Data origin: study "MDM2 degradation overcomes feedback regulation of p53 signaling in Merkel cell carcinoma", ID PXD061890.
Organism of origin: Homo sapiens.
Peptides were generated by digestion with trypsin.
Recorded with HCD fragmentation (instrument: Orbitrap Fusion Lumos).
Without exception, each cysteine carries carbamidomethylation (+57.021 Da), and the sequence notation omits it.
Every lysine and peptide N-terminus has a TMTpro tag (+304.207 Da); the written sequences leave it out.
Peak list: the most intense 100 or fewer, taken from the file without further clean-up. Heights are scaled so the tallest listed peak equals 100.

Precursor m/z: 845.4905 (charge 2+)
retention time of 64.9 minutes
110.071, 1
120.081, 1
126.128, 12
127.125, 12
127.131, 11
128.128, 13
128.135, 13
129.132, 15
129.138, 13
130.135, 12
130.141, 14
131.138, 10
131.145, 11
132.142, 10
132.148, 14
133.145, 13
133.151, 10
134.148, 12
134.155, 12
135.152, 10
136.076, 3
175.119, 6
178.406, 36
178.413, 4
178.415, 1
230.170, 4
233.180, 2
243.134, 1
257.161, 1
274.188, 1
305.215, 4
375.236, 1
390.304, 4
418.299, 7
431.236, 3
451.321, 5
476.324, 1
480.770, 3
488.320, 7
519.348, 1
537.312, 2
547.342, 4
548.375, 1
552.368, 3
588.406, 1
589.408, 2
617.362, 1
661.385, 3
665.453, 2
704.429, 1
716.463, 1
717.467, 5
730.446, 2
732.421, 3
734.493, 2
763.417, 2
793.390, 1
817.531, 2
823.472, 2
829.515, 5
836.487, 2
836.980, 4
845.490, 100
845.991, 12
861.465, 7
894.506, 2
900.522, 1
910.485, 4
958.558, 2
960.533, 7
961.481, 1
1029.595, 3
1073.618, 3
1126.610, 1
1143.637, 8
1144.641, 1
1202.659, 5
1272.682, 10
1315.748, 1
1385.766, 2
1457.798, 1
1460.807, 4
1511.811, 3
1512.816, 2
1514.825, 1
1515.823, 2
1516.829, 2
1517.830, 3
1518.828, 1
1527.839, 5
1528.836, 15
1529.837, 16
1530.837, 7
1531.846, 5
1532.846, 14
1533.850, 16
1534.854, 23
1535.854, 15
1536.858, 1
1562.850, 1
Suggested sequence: LENAEVLELTVR
How sure: confident, 99%
Alternative assignments: none
PTMs: only the fixed ones
Theoretical neutral mass: 1688.9633 Da
Bond coverage: 11 of 11
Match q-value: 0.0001
From protein: Transcription cofactor HES-6 (HES6, Q96HZ4)
Precursor neutral mass: 1688.966 Da
Fragment ions: 126.128 reporter, 127.125 reporter, 127.131 reporter, 128.128 reporter, 128.135 reporter, 129.132 reporter, 129.138 reporter, 130.135 reporter, 130.141 reporter, 131.138 reporter, 131.145 reporter, 132.142 reporter, 132.148 reporter, 133.145 reporter, 133.151 reporter, 134.148 reporter, 134.155 reporter, 135.152 reporter, 175.119 y1+, 257.161 y2-NH3+, 274.188 y2+, 305.215 cleaved tag, 375.236 y3+, 390.304 a1+, 418.299 b1+, 488.320 y4+, 519.348 a2+, 547.342 b2+, 617.362 y5+, 661.385 b3+, 704.429 a4+, 730.446 y6+, 732.421 b4+, 829.515 y7+, 836.487 precursor-H2O++, 836.980 precursor-NH3++, 845.490 precursor++, 845.991 precursor++ isotope, 861.465 b5+, 958.558 y8+, 960.533 b6+, 1029.595 y9+, 1073.618 b7+, 1126.610 y10-NH3+, 1143.637 y10+, 1144.641 y10+ isotope, 1202.659 b8+, 1272.682 y11+, 1315.748 b9+